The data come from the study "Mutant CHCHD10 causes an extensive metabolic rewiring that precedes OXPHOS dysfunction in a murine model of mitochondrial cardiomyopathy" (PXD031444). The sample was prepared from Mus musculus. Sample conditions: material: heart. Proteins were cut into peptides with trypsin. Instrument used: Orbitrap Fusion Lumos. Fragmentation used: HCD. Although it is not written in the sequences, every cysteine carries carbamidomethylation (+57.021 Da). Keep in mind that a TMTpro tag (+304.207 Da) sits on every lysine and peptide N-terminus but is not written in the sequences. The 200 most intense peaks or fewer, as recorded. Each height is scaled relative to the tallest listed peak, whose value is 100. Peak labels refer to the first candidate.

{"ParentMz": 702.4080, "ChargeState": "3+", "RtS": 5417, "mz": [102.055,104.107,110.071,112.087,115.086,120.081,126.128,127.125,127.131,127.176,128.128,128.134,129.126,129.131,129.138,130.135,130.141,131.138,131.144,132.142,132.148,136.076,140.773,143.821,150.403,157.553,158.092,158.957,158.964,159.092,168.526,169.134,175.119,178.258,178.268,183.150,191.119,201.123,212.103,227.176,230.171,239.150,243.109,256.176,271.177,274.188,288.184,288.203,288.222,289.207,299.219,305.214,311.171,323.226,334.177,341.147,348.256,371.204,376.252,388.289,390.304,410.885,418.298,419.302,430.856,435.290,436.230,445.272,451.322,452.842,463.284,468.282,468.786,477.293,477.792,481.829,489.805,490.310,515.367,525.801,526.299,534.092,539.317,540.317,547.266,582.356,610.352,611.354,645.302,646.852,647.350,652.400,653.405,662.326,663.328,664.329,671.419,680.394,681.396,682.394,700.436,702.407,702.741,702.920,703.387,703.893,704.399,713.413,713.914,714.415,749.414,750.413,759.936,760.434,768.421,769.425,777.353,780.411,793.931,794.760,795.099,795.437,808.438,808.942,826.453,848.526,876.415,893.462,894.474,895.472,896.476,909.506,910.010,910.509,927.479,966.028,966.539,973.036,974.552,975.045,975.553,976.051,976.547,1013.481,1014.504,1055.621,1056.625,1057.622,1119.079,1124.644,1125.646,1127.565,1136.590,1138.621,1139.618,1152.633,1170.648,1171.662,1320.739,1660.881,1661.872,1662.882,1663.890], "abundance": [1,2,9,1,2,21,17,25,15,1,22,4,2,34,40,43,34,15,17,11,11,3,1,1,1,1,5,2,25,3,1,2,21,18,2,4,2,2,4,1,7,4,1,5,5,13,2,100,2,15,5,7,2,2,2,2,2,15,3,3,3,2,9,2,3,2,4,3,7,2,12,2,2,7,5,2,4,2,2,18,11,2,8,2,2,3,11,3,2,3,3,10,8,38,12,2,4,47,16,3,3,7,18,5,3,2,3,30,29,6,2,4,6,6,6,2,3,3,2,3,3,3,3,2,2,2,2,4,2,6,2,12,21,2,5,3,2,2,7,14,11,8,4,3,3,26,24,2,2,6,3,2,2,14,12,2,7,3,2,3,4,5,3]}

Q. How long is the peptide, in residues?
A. The peptide has 16 residues.

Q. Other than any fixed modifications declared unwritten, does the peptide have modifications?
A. Yes. Reportable: deamidation on N6.

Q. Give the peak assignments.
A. 175.119: y1, 288.203: y2, 700.436: y6, 1055.621: y10, 1170.648: y11, 713.413: y13^2, 418.298: b1, 680.394: b3, 468.282: b5^2, 525.801: b6^2, 646.852: b9^2, 759.936: b11^2, 909.506: b14^2, 158.092: y1-NH3, 271.177: y2-NH3, 1152.633: y11-H2O, 390.304: a1, 652.400: a3, 702.407: p^3, 227.176: internal IL, 243.109: internal GGQ, 256.176: internal VR, 371.204: internal DVR, 112.087: R-NH3 immonium, 120.081: F immonium, 305.214: tag ion, 126.128: reporter ion, 127.125: reporter ion, 127.131: reporter ion, 128.128: reporter ion, 128.134: reporter ion, 129.126: reporter ion, 129.131: reporter ion, 129.138: reporter ion, 130.135: reporter ion, 130.141: reporter ion, 131.138: reporter ion, 131.144: reporter ion, 132.142: reporter ion, 132.148: reporter ion, 289.207: y2 13C, 419.302: b1 13C, 526.299: b6^2 13C, 647.350: b9^2 13C, 653.405: a3 13C, 681.396: b3 13C, 682.394: b3 13C2, 702.741: p^3 13C, 713.914: y13^2 13C, 714.415: y13^2 13C2, 760.434: b11^2 13C, 910.010: b14^2 13C, 910.509: b14^2 13C2, 1056.625: y10 13C, 1057.622: y10 13C2, 1171.662: y11 13C

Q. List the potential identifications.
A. {"IFDVRN[+0.9840]GGQILIADLR": "confident, 99%"}

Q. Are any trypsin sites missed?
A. Yes, 1; the enzyme did not cut after R5.